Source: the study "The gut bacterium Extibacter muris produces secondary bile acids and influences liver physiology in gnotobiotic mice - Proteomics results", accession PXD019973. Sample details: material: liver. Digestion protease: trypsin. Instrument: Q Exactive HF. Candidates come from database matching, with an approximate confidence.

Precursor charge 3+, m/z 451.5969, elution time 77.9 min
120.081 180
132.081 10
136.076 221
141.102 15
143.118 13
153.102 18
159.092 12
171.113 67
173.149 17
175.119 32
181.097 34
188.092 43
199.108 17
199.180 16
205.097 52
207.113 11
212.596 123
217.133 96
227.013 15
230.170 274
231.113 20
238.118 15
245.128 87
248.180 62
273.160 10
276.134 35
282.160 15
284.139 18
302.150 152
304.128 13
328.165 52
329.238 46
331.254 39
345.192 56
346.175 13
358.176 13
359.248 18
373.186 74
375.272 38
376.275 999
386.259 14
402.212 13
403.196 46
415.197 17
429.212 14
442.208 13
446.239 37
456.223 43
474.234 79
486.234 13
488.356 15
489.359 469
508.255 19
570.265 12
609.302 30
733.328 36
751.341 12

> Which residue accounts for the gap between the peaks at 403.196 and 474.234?
Peak-to-peak difference 71.038; matches alanine (A), residue mass 71.037.

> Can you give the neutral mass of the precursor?
In daltons, 1351.769, from (m/z − 1.00728) × 3.

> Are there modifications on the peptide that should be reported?
Yes, report a TMT 6/10/11-plex tag on K11.

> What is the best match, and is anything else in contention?
TPFGAYGGLLK(tmt) - almost certain

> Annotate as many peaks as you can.
376.28 is y1, 489.36 is y2, 230.17 is intact tag, 136.08 is Y immonium, 120.08 is F immonium, 302.15 is internal PFG, 217.13 is internal PF-28, 245.13 is internal PF, 474.23 is b5, 373.19 is internal PFGA, 171.11 is a2, 205.10 is internal FG, 328.17 is b3-18, 403.20 is b4, 456.22 is b5-18, 446.24 is a5, 733.33 is b8-18, 276.13 is internal FGA, 181.10 is b2-18, 359.25 is y1-17, 199.11 is b2, 346.18 is b3, 751.34 is b8

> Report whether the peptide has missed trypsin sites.
No missed cleavages.

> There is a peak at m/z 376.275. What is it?
The ion y1 gives the peak at m/z 376.275; it corresponds to the last residue (K), charge 1+.